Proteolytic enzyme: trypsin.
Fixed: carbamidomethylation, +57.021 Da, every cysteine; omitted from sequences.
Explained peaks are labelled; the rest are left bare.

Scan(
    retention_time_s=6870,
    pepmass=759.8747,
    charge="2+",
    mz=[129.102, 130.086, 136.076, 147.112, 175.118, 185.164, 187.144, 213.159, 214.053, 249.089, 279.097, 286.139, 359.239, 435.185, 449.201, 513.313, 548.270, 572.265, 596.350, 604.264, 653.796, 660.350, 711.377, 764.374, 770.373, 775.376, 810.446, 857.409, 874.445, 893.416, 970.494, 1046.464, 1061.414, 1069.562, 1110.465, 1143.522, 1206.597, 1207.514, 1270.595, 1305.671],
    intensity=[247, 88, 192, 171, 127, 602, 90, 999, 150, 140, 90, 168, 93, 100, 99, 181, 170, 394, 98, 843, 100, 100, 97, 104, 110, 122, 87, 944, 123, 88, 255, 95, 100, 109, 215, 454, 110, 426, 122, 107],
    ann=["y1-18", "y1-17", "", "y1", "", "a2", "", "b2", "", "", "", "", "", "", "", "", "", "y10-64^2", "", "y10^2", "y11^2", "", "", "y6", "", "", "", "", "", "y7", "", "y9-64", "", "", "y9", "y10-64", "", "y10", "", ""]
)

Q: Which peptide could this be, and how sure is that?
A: LVVPGCEANM[Oxidation]WVK 0.99

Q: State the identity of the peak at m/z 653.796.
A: It is y11^2 at m/z 653.796: the last 11 residues (VPGCEANMWVK), charge 2+.

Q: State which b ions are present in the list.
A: b2.

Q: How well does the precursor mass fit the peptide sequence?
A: With a calculated m/z of 759.8758, the error comes to -1.5 ppm.